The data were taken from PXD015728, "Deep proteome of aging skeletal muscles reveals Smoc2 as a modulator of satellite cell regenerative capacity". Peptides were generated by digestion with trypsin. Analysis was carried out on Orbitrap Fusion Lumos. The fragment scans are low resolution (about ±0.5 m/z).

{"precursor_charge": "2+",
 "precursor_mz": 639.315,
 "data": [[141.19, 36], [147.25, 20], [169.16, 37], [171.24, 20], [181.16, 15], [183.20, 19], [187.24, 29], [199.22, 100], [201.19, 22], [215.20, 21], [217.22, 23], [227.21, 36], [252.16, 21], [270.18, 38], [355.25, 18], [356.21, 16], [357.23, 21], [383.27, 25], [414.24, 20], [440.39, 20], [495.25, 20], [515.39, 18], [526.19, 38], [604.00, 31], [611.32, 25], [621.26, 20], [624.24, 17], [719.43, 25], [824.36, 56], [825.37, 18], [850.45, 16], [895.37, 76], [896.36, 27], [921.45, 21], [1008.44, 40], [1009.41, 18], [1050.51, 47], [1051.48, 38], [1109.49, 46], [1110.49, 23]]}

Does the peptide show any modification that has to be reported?
Negative.

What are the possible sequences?
APTLASLENCMK (secure, 99%)

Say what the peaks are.
- y1, 147.25
- y4, 495.25
- y5, 624.24
- y7, 824.36
- y8, 895.37
- y9, 1008.44
- y10, 1109.49
- y11^2, 604.00
- b2, 169.16
- b3, 270.18
- b4, 383.27
- b3-H2O, 252.16
- a2, 141.19
- a4, 355.25
- y7 isotope, 825.37
- y8 isotope, 896.36
- y9 isotope, 1009.41
- y10 isotope, 1110.49

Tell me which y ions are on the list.
y1, y4, y5, y7, y8, y9, y10 and y11.

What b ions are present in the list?
b2, b3 and b4.

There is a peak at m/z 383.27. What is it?
m/z 383.27: b4, the first 4 residues (APTL), charge 1+.

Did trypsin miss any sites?
No site was missed.